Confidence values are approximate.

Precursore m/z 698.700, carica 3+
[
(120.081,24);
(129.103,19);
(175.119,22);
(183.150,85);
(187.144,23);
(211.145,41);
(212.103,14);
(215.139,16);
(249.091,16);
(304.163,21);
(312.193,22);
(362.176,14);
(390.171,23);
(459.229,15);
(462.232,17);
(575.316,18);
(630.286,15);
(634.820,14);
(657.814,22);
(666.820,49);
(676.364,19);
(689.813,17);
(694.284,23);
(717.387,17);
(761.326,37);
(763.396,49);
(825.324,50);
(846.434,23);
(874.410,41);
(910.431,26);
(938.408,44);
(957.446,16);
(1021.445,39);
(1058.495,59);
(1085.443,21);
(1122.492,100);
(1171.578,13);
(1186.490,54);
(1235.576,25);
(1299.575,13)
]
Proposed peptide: TIIM[Oxidation]ELPISGLM[Oxidation]STLSAER
Estimated probability: 99%
PTMs: oxidation on M4 and oxidation on M12 | Molecular formula: C89H156N22O31S2 | Monoisotopic mass: 2093.0748 Da | Explained intensity: 21% | Bonds covered: 9 of 18 | Measured neutral mass: 2093.078 Da
Peak annotations: 763.396 = y7; 910.431 = y8; 187.144 = a2; 846.434 = y8-CH4SO; 175.119 = y1; 304.163 = y2; 676.364 = y6; 575.316 = y5; 717.387 = b6; 462.232 = y4; 215.139 = b2

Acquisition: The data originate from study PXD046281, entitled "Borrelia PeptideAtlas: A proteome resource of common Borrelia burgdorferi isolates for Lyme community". This sample is of Borreliella burgdorferi origin. Sample conditions: run type: fraction series; strain: B31-5A4; extract: total proteome, high pH reversed-phase fractionation; fraction: fraction 12.